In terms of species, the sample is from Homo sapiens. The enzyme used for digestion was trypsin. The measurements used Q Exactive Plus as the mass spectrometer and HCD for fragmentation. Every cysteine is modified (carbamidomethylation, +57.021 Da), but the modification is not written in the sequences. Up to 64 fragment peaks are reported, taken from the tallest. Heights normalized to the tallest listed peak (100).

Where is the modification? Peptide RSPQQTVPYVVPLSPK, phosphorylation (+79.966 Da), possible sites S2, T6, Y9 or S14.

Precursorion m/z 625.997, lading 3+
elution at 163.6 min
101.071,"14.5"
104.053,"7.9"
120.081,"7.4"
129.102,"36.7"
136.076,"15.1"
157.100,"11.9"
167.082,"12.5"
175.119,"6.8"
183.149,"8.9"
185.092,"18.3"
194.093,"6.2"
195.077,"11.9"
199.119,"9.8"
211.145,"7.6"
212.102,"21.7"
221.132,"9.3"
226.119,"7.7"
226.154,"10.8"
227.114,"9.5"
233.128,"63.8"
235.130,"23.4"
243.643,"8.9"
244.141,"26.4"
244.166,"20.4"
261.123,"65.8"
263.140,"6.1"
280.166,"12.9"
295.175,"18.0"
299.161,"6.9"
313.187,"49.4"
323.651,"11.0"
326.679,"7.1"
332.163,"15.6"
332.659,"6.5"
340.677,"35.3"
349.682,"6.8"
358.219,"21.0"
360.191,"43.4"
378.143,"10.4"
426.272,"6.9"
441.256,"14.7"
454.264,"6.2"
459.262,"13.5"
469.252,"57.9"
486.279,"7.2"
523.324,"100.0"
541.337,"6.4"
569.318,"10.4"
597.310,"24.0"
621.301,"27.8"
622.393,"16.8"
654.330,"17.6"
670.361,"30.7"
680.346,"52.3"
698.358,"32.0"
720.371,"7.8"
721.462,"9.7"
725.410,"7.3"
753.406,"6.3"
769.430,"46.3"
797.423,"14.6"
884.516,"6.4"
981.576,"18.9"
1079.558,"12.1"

The modified residue is S14: RSPQQTVPYVVPLS[Phospho]PK. S14 fits y5+ at 621.301 and y6+ at 720.371; the alternative, Y9, fails to. The assignment to S14 agrees with y5+ at 621.301, b6+ at 698.358 and b7+ at 797.423, while the assignment to T6 does not. Fits S14, not S2: b4+ at 469.252, y5+ at 621.301 and b6+ at 698.358.

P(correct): 99%
Ions assigned: 101.07: Q immonium, 129.10: y1-H2O+, 136.08: Y immonium, 157.10: y3-H3PO4++, 167.08: internal SP-H2O, 183.15: internal PL-CO, 185.09: internal SP, 211.15: internal PL, 226.12: internal PQ, 226.15: y2-H2O+, 227.11: b2-NH3+, 233.13: internal PY-CO, 235.13: b4++, 244.14: b2+, 244.17: y2+, 261.12: internal PY, 263.14: internal YV, 299.16: b5++, 313.19: y3-H3PO4+, 340.68: b6-H2O++, 349.68: b6++, 360.19: internal VPY, 378.14: internal PLS[Phospho], 426.27: y4-H3PO4+, 441.26: a4+, 459.26: internal VPYV, 469.25: b4+, 523.32: y5-H3PO4+, 569.32: a5+, 597.31: b5+, 621.30: y5+, 622.39: y6-H3PO4+, 670.36: a6+, 680.35: b6-H2O+, 698.36: b6+, 720.37: y6+, 721.46: y7-H3PO4+, 769.43: a7+, 797.42: b7+, 884.52: y8-H3PO4+, 981.58: y9-H3PO4+, 1079.56: y9+